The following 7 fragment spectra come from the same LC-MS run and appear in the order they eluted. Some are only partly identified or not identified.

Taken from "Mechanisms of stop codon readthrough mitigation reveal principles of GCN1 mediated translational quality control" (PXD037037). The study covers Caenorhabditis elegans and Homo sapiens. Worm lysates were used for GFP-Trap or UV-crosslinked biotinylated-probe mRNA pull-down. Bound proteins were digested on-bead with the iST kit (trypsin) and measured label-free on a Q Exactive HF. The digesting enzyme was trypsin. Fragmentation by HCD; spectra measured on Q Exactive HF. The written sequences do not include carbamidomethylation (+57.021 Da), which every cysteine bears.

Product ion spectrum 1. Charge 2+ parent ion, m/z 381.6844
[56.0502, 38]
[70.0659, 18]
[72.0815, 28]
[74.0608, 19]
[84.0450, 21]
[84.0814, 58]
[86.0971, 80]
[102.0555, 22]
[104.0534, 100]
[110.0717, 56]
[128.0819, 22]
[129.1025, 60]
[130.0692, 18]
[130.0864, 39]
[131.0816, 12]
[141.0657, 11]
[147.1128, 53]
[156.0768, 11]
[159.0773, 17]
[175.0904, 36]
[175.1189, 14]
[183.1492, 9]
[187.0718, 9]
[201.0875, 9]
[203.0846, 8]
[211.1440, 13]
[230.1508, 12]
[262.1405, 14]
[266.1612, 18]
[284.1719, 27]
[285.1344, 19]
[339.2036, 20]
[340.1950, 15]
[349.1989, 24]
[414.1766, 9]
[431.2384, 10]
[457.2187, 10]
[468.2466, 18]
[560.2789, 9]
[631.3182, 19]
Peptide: not identified

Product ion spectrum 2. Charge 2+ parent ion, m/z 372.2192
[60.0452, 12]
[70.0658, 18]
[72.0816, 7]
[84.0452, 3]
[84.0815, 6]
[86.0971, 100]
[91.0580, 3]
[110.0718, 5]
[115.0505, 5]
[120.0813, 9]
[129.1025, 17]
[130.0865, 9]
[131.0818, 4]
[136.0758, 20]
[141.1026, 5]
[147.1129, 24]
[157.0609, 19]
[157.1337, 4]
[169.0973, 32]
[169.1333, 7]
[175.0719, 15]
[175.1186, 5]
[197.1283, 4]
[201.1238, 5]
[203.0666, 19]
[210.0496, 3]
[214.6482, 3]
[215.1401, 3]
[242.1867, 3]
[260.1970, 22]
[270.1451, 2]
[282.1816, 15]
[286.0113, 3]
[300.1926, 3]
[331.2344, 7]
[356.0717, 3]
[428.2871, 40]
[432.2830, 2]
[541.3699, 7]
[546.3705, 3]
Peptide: SDIPALK
How sure: probable
Other possibilities: none in contention
PTMs: none; Theoretical neutral mass: 742.4225 Da
Peak labels:
ion	m/z
y1	147.1129
y2	260.1970
y3	331.2344
y4	428.2871
y4^2+	214.6482
y5	541.3699
b2	203.0666
y1-H2O	129.1025
y1-NH3	130.0865
y2-H2O	242.1867
a1	60.0452
a2	175.0719
int. PA-CO	141.1026
int. PA	169.0973
int. IPA	282.1816
imm(P)	70.0658
imm(K-NH3)	84.0815
imm(L/I)	86.0971

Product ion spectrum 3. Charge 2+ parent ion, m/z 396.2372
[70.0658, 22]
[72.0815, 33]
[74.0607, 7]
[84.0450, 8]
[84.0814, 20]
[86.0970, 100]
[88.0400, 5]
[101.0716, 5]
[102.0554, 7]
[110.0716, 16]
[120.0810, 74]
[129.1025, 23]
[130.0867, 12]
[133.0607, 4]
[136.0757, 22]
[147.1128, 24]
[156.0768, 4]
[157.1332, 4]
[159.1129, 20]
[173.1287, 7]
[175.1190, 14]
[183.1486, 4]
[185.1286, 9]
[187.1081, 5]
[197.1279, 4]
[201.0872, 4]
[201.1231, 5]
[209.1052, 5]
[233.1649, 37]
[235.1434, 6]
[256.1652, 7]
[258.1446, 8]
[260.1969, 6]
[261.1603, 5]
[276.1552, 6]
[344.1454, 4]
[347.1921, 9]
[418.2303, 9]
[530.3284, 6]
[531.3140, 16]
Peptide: FILAAEK
How sure: probable
Other possibilities: none in contention
PTMs: none; Theoretical neutral mass: 790.4589 Da; Protein's organism: Caenorhabditis elegans
Peak labels:
ion	m/z
y1	147.1128
y2	276.1552
y3	347.1921
y4	418.2303
y5	531.3140
b2	261.1603
y1-H2O	129.1025
y1-NH3	130.0867
y2-H2O	258.1446
a2	233.1649
int. LA-CO	157.1332
int. LA	185.1286
int. AE	201.0872
int. LAA	256.1652
imm(E-H2O)	84.0450
imm(K-NH3)	84.0814
imm(L/I)	86.0970
imm(E)	102.0554
imm(F)	120.0810

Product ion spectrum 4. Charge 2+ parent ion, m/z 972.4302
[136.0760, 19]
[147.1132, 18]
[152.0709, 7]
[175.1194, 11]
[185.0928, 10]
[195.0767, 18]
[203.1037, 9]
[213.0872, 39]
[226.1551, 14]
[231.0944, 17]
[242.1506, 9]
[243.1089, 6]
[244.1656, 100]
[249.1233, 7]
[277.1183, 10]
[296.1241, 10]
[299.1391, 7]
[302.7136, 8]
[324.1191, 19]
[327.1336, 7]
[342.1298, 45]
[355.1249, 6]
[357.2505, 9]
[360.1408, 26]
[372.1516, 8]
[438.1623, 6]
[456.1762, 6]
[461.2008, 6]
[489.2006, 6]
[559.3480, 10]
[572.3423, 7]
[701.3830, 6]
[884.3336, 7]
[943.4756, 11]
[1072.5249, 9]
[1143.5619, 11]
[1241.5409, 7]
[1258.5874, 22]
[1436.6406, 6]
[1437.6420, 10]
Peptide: unassigned

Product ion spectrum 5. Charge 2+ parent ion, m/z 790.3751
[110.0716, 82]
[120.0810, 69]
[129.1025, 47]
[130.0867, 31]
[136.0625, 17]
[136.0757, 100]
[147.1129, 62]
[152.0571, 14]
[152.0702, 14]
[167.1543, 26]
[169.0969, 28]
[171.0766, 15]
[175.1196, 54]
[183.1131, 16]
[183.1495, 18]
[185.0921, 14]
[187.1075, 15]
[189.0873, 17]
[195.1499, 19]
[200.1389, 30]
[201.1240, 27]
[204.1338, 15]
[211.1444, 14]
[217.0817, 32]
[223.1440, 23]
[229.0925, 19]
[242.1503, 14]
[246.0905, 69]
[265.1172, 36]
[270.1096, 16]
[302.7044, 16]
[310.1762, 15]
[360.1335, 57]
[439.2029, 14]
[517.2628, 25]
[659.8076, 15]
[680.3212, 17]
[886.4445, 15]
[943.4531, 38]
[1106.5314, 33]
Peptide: unidentified

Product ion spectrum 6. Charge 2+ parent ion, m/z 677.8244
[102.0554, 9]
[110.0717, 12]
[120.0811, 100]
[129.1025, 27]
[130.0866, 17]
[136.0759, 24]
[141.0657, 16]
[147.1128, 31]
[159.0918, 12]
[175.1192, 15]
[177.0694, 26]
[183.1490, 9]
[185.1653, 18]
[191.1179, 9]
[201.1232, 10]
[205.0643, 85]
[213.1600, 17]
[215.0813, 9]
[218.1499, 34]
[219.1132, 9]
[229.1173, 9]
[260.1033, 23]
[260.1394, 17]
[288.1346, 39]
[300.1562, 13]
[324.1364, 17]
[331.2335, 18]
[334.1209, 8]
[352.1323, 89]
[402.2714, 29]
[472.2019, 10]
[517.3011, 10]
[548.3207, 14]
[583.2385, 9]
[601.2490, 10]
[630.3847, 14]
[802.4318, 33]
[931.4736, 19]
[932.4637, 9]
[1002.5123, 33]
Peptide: unknown

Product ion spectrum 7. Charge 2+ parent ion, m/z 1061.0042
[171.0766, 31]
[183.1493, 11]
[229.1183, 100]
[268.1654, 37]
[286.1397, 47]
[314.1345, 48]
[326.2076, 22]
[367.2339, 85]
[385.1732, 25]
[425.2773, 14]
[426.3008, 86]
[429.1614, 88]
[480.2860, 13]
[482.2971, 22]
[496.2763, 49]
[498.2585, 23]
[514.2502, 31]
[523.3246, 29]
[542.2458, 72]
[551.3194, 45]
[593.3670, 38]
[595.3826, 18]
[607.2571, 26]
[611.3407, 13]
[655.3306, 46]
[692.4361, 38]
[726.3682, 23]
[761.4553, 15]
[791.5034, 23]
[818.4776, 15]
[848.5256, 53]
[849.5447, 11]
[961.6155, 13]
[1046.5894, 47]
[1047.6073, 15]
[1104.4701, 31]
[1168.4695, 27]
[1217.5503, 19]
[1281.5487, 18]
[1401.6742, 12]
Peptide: no peptide assigned